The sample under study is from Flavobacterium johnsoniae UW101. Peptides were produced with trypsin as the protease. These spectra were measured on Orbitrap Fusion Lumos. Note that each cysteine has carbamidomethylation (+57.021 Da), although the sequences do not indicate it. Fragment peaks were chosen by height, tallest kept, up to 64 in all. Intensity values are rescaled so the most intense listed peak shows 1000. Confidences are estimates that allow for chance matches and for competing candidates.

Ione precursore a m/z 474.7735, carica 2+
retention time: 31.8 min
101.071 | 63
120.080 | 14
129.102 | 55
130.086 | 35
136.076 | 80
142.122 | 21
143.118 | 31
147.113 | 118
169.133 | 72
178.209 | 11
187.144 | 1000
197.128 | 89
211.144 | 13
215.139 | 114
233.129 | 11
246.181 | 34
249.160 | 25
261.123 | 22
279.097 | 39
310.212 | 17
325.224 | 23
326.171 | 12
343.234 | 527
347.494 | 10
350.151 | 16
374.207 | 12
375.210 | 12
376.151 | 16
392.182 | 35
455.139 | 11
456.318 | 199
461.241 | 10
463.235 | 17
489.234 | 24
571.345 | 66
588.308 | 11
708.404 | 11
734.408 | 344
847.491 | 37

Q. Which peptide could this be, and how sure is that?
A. TLYDIPVK
Conf.: 0.99
Could also be: none in contention

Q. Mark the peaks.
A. 147.113 = y1; 246.181 = y2; 343.234 = y3; 456.318 = y4; 571.345 = y5; 734.408 = y6; 847.491 = y7; 215.139 = b2; 129.102 = y1-H2O; 130.086 = y1-NH3; 325.224 = y3-H2O; 197.128 = b2-H2O; 588.308 = b5-H2O; 187.144 = a2; 211.144 = IP internal; 279.097 = YD internal; 310.212 = IPV internal; 326.171 = DIP internal; 392.182 = LYD internal; 489.234 = YDIP internal; 136.076 = imm Y

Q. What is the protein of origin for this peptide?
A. YD repeat protein (Fjoh_0606, A5FMC0), residues 2330 to 2337.